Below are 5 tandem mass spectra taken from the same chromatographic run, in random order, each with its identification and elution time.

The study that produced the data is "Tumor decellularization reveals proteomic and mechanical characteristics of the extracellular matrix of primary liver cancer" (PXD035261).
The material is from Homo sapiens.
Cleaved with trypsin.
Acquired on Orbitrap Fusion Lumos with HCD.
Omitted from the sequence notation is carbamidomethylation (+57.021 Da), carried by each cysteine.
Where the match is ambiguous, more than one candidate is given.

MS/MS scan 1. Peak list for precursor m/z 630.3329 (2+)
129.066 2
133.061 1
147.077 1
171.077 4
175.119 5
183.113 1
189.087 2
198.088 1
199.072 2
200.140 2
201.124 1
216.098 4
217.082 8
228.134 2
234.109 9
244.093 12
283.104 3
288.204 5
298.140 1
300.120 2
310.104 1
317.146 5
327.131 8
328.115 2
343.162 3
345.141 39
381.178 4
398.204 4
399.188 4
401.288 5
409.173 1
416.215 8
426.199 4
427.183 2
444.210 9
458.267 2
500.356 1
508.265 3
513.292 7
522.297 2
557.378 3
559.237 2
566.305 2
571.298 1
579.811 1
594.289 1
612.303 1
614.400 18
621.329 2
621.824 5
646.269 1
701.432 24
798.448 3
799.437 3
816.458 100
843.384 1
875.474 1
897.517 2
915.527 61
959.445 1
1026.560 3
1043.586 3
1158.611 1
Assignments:
175.119 → y1 +R
288.204 → y2 +L
401.288 → y3 +L
500.356 → y4 +V
557.378 → y5 +G
614.400 → y6 +G
701.432 → y7 +S
816.458 → y8 +N(deam)
915.527 → y9 +V
458.267 → y9(2+)
1043.586 → y10 +Q
522.297 → y10(2+)
1158.611 → y11 +N(deam)
579.811 → y11(2+)
217.082 → b2 +TN(deam)
345.141 → b3 +Q
444.210 → b4 +V
559.237 → b5 +N(deam)
646.269 → b6 +S
798.448 → y8-18
799.437 → y8-17
897.517 → y9-18
1026.560 → y10-17
513.292 → y10-18(2+)
571.298 → y11-17(2+)
199.072 → b2-18
327.131 → b3-18
328.115 → b3-17
426.199 → b4-18
427.183 → b4-17
189.087 → a2
317.146 → a3
416.215 → a4
621.329 → p-18(2+)
621.824 → p-17(2+)
200.140 → int. QV-28
216.098 → int. N(deam)Q-28
228.134 → int. QV
244.093 → int. N(deam)Q
343.162 → int. N(deam)QV
Shortlist:
* TN(deam)QVN(deam)SGGVLLR | 0.95
Elution time: 49.7 minutes

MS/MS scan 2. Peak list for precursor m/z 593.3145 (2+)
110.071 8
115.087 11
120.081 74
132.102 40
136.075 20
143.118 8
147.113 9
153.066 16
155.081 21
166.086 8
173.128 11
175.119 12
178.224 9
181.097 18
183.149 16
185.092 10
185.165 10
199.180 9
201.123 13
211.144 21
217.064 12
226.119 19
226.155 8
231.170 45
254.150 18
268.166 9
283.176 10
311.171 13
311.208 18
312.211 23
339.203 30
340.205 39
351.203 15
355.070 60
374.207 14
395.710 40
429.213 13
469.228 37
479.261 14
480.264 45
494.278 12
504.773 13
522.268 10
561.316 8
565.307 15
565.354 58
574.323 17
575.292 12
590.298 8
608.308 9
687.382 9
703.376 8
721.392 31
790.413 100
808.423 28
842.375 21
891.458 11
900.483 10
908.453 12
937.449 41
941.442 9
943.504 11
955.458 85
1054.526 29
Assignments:
132.102 → y1 +L
231.170 → y2 +V
211.144 → b2 +IP
574.323 → b5 +LYS
721.392 → b6 +F
808.423 → b7 +S
955.458 → b8 +M(ox)
1054.526 → b9 +V
703.376 → b6-18
790.413 → b7-18
891.458 → b8-64
937.449 → b8-18
183.149 → a2
561.316 → p-64(2+)
374.207 → int. PLY
608.308 → int. PLYSF
120.081 → imm F
136.075 → imm Y
Shortlist:
* IPLYSFSM(ox)VL | 0.98
Elution time: 110.1 minutes

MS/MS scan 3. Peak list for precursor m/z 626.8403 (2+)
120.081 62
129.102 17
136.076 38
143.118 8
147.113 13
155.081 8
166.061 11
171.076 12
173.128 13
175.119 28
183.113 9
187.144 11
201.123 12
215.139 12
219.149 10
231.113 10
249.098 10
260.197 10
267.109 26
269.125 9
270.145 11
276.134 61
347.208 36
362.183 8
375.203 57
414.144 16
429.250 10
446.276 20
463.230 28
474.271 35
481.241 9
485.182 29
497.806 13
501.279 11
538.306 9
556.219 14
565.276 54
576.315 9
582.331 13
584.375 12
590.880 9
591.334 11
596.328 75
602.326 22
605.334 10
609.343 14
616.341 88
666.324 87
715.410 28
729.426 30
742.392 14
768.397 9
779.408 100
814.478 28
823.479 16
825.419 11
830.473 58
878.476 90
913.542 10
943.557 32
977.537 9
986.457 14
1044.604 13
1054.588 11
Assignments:
175.119 → y1 +R
565.276 → y5
666.324 → y6 +T
779.408 → y7 +I
878.476 → y8 +V
977.537 → y9 +V
276.134 → b3 +AGF
375.203 → b4 +V
474.271 → b5 +V
501.279 → y5-64
602.326 → y6-64
715.410 → y7-64
814.478 → y8-64
913.542 → y9-64
347.208 → a4
446.276 → a5
120.081 → imm F
Shortlist:
* AGFVVITGVM(ox)SR | 0.99
Elution time: 69.1 minutes

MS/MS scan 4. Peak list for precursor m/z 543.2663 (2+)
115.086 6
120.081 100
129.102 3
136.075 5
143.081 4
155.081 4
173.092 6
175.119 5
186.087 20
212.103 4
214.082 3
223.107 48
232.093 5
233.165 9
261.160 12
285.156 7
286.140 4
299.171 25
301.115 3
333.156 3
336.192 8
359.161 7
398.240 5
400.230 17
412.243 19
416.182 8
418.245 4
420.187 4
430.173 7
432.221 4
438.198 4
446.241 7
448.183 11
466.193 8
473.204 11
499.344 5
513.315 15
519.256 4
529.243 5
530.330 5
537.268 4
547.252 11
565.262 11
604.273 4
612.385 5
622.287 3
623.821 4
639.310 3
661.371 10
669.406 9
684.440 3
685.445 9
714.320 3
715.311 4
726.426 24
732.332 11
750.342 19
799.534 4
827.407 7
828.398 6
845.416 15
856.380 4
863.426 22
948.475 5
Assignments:
223.107 → y2 +FG
336.192 → y3 +L
232.093 → b3 +SGS
466.193 → b5 +SF
565.262 → b6 +V
622.287 → b7 +G
750.342 → b8 +Q
863.426 → b9 +L
446.241 → y4-18
214.082 → b3-18
301.115 → b4-18
448.183 → b5-18
547.252 → b6-18
604.273 → b7-18
732.332 → b8-18
845.416 → b9-18
438.198 → a5
537.268 → a6
186.087 → int. GQ
233.165 → int. LF-28
261.160 → int. LF
285.156 → int. VGQ
299.171 → int. GQL
398.240 → int. VGQL
432.221 → int. FVGQ
120.081 → imm F
Shortlist:
* SGSSFVGQLFG | 0.99
Elution time: 99.7 minutes

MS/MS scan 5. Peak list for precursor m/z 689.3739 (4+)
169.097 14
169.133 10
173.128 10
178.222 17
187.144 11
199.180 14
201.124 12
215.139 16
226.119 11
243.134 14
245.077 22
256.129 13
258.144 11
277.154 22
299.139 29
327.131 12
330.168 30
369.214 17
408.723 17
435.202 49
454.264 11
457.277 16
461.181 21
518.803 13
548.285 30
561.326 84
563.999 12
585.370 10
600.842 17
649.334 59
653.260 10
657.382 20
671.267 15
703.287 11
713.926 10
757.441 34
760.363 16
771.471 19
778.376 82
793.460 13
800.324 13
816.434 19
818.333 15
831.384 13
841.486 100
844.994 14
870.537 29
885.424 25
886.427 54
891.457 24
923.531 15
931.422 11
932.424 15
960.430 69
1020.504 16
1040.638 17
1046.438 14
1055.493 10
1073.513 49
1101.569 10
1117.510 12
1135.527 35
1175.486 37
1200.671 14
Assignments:
457.277 → y4
585.370 → y5 +K
771.471 → y7 +SV
870.537 → y8 +V
1040.638 → y10 +GI
1200.671 → y11 +C
600.842 → y11(2+)
657.382 → y12(2+) +L
713.926 → y13(2+) +I
757.441 → y14(2+) +S
841.486 → y16(2+) +PA
561.326 → y16(3+)
258.144 → b2 +KE
454.264 → b4 +PV
831.384 → b7 +FN(deam)D
960.430 → b8 +E
1073.513 → b9 +L
886.427 → b16(2+)
169.097 → b3-18(2+)
1055.493 → b9-18
173.128 → int. SI-28
201.124 → int. SI
215.139 → int. EL-28
243.134 → int. EL
245.077 → int. DE
256.129 → int. PAS
369.214 → int. LPAS
703.287 → int. PVFN(deam)DE
Shortlist:
* KEPVFN(deam)DELPASILCGIVSVKPNVK | 0.95
Elution time: 108.6 minutes